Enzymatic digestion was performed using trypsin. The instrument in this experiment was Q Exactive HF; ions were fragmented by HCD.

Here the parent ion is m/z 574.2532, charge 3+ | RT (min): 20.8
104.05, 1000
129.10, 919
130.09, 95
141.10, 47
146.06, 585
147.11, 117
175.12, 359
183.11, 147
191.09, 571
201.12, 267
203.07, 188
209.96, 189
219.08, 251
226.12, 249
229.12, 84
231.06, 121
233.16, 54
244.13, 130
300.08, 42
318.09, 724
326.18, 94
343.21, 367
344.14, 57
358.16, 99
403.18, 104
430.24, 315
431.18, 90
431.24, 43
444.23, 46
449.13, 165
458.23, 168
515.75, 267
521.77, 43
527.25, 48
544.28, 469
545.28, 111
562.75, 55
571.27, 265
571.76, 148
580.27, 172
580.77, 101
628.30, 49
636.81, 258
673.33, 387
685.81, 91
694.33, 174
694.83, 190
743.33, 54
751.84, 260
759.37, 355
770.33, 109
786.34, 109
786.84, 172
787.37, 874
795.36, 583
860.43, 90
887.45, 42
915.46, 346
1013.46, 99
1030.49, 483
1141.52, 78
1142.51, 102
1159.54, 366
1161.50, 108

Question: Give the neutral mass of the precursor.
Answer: It is 1719.738 Da, since (m/z − 1.00728) × 3 gives that value.

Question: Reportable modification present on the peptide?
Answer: None to report.

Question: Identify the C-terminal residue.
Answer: Arginine, symbol R.

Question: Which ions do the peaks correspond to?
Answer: 175.12 is y1, 343.21 is y3, 430.24 is y4, 544.28 is y5, 673.33 is y6, 787.37 is y7, 915.46 is y8, 458.23 is y8++, 1030.49 is y9, 515.75 is y9++, 1159.54 is y10, 580.27 is y10++, 636.81 is y11++, 694.33 is y12++, 751.84 is y13++, 795.36 is y14++, 219.08 is b2, 449.13 is b4, 326.18 is y3-NH3, 527.25 is y5-NH3, 770.33 is y7-NH3, 1013.46 is y9-NH3, 1141.52 is y10-H2O, 1142.51 is y10-NH3, 571.27 is y10-H2O++, 571.76 is y10-NH3++, 628.30 is y11-NH3++, 685.81 is y12-NH3++, 743.33 is y13-NH3++, 786.34 is y14-H2O++, 786.84 is y14-NH3++, 191.09 is a2, 201.12 is DI-CO internal, 203.07 is SD internal, 229.12 is DI internal, 231.06 is DD internal, 244.13 is DK internal, 318.09 is SDD internal, 358.16 is DIE internal, 431.18 is SDDI internal, 104.05 is imm. M, 694.83 is y12++ 13C

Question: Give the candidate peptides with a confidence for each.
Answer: MSDDIEDKNENSPAR
Estimated confidence: 0.99

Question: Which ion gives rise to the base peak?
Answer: m/z 104.05 is assigned as imm. M, that is, the immonium ion of methionine.

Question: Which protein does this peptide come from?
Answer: Selenocysteine-specific elongation factor (selB, Q182I0), residues 167 to 181.

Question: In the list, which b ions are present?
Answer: b2 and b4.